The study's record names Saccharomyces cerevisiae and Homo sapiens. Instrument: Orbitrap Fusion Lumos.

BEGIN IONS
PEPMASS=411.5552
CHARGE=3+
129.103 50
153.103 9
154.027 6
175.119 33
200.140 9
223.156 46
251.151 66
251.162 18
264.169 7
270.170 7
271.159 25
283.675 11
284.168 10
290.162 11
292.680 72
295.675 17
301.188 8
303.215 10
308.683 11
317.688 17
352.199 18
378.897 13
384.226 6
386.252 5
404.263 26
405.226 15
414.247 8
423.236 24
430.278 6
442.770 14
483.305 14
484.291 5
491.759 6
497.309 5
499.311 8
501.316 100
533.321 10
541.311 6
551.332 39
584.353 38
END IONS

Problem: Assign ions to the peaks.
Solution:
ion	m/z
y1+	175.12
y2+	303.22
y3+	404.26
y4+	501.32
y4++	251.16
y8++	491.76
b2+	251.15
b3+	352.20
b4+	423.24
b5+	551.33
y3-H2O+	386.25
y4-H2O+	483.31
y4-NH3+	484.29
y5-H3PO4+	584.35
y5-H3PO4++	292.68
y8-H3PO4++	442.77
y9-H3PO4++	499.31
b4-H2O+	405.23
b5-H2O+	533.32
b6-H3PO4++	317.69
a2+	223.16
precursor-H3PO4+++	378.90
internal-AK	200.14
internal-TAK	301.19

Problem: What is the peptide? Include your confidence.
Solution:
#1 HLTAKT[Phospho]PTKR (prob. 0.99)

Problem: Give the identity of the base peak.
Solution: m/z 501.316 = y4+; the last 4 residues (PTKR), charge 1+.